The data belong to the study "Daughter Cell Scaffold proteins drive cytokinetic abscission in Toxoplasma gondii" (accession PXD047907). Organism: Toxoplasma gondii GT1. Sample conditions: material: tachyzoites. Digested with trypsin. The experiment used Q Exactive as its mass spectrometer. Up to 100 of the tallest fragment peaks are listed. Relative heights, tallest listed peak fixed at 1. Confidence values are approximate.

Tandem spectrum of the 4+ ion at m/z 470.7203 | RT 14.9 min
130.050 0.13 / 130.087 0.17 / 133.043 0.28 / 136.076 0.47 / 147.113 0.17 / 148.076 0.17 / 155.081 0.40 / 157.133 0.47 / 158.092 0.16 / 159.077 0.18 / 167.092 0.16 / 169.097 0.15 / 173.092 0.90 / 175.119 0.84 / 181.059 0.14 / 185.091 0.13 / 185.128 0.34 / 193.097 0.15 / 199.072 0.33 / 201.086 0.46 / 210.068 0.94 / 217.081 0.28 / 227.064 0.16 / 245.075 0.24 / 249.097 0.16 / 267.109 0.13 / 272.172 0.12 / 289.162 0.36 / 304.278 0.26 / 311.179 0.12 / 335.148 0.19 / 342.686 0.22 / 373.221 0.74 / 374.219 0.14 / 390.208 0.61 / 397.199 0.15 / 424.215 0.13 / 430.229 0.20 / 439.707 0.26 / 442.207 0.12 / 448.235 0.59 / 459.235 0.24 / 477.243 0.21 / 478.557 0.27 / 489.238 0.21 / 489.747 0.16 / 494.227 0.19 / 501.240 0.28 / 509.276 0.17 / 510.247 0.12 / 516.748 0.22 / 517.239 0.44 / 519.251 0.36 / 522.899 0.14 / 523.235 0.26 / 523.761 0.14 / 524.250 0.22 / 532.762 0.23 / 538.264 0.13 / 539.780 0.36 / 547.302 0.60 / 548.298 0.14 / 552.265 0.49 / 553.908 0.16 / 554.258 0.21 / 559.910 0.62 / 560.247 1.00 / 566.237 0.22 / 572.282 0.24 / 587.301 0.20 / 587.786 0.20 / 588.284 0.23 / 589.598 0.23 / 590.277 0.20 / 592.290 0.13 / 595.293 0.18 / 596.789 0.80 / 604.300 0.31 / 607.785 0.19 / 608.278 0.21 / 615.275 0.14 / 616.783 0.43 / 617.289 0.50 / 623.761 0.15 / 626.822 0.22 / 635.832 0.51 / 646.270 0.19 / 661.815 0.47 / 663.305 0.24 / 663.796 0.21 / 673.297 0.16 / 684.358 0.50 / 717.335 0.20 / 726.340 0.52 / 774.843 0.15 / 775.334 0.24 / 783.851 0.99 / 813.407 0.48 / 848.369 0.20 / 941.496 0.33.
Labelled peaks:
mz,ion
175.119,y1 +R
335.148,y2 +C(+57.02)
448.235,y3 +I
547.302,y4 +V
684.358,y5 +H
342.686,y5++
813.407,y6 +E
941.496,y7 +K
539.780,y8++ +H
604.300,y9++ +E
661.815,y10++ +D
726.340,y11++ +E
783.851,y12++ +D
522.899,y12+++
848.369,y13++ +E
589.598,y14+++ +A
185.128,b2 +IA
158.092,y1-NH3
595.293,y9-H2O++
717.335,y11-H2O++
774.843,y12-H2O++
775.334,y12-NH3++
157.133,a2
510.247,int(HVIC(+57.02))
524.250,int(EHKE)
133.043,imm(C(cam))
523.235,y12+++ 13C
Sequence: IAEDEDEHKEHVIC(+57.02)R (prob. 99%)
Calculated monoisotopic mass: 1878.8530 Da | Matched intensity: 32% | Protein match: RNA helicase (TGGT1_260200, S7UY91) | Organism: Toxoplasma gondii | Precursor neutral mass: 1878.852 Da | Order taken from the database: none